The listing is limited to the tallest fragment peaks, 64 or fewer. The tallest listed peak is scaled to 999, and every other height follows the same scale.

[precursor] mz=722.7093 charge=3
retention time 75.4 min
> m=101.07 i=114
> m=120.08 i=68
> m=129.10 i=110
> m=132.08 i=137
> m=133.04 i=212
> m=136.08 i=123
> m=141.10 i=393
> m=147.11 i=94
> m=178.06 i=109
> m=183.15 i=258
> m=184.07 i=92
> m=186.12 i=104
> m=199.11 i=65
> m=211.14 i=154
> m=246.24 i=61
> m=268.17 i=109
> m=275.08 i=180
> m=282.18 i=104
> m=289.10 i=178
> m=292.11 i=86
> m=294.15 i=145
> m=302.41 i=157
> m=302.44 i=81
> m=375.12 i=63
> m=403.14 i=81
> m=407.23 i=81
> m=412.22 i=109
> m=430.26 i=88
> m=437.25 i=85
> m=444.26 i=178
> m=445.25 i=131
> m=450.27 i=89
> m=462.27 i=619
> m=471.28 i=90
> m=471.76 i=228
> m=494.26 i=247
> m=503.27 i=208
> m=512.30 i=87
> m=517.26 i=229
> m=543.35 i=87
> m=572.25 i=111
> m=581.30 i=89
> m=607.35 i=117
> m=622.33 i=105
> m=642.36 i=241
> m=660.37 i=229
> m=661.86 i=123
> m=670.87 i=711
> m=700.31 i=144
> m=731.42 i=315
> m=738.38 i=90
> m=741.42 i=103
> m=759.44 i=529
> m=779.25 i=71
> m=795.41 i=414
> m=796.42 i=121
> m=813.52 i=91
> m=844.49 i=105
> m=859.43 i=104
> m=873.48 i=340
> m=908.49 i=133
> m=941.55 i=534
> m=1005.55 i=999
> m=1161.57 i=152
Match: [+57.0215]-KIYPTVNC[+57.0215]QPLGMISLM[+15.9949]K
Confidence: 0.60
Alternatives: K[+57.0215]IYPTVNC[+57.0215]QPLGMISLM[+15.9949]K [0.25]
These differ only in where the modification sits.
Protein match: Kininogen-1 (KNG1, P01042)
Species: Homo sapiens
Identified fragments for the first candidate:
* 147.11 = y1+ +K
* 294.15 = y2+ +M[+15.9949]
* 407.23 = y3+ +L
* 494.26 = y4+ +S
* 607.35 = y5+ +I
* 738.38 = y6+ +M
* 795.41 = y7+ +G
* 908.49 = y8+ +L
* 1005.55 = y9+ +P
* 503.27 = y9++
* 186.12 = b1+ +[+57.0215]-K
* 462.27 = b3+ +IY
* 660.37 = b5+ +PT
* 759.44 = b6+ +V
* 873.48 = b7+ +N
* 437.25 = b7++
* 517.26 = b8++ +C[+57.0215]
* 1161.57 = b9+ +Q
* 581.30 = b9++
* 129.10 = y1-H2O+
* 430.26 = y4-CH4SO+
* 543.35 = y5-CH4SO+
* 941.55 = y9-CH4SO+
* 471.28 = y9-CH4SO++
* 282.18 = b2-NH3+
* 141.10 = b2-H2O++
* 444.26 = b3-H2O+
* 445.25 = b3-NH3+
* 642.36 = b5-H2O+
* 741.42 = b6-H2O+
* 183.15 = internal-PL-CO
* 199.11 = internal-PT
* 211.14 = internal-PL
* 268.17 = internal-PLG
* 275.08 = internal-NC[+57.0215]
* 289.10 = internal-C[+57.0215]Q
* 403.14 = internal-NC[+57.0215]Q
* 412.22 = internal-PTVN
* 572.25 = internal-PTVNC[+57.0215]
* 700.31 = internal-PTVNC[+57.0215]Q
* 101.07 = imm. Q
* 133.04 = imm. C(cam)
* 136.08 = imm. Y

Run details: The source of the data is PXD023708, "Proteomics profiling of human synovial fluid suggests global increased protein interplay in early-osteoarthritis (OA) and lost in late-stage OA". This sample is of Homo sapiens origin. Conditions of this sample: material: synovial fluid; clinical group: knee osteoarthritis. Protease used: trypsin. The peptide ions were fragmented by HCD; the mass spectrometer was Q Exactive HF-X.